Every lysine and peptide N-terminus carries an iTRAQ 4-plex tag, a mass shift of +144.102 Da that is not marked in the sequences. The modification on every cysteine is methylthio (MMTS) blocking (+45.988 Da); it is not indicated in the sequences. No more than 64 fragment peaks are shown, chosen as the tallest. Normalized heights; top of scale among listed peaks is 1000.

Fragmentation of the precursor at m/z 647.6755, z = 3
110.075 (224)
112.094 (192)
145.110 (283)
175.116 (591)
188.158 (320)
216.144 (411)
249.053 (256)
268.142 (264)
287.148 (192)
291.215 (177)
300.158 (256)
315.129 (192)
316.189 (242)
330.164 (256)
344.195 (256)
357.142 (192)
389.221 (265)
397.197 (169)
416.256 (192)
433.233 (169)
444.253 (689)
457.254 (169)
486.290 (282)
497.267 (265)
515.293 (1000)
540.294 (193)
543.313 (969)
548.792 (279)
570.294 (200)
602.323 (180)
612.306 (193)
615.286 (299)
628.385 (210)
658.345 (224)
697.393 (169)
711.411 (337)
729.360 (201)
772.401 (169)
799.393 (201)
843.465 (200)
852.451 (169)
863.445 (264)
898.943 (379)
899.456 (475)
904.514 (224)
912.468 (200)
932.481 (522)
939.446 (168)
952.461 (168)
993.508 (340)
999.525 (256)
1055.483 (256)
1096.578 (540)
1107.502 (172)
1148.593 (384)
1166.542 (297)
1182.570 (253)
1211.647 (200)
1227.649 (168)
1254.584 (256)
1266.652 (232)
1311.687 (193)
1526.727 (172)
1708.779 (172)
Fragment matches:
175.116  y1 +R
543.313  y5
899.456  y9
799.393  y15(2+)
863.445  y16(2+) +Q
216.144  b1 +A
658.345  b5
570.294  b9(2+)
1266.652  b11-17
145.110  cleaved tag
Likeliest peptide: AQAGWVERPSGDSPAIR [0.90]
Modified residues: only the fixed ones; Formula: C81[13C]3H133N26[15N]O26; Monoisotopic mass: 1939.9986 Da; Intensity explained: 21%; Bonds covered: 7 of 16; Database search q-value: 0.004; Protein match: Sigma-54-dependent Fis family transcriptional regulator (DN052_12855, A0A2W1K1L6); Residues: 135-151; Taxon: Acidithiobacillus ferrooxidans; Order not shown by the fragments: A3-W5, V6-R8, S10-D12, S13-I16

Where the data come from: The origin of the sample is Acidithiobacillus ferrooxidans ATCC 53993. Sample details: strain: ATCC 53993; material: cells; itraq mix: control (114), adapted to 100 mM CdSO4 (115), 60 min shock in 75 mM CdSO4 (116). Digestion: trypsin. The instrument in this experiment was TripleTOF 5600.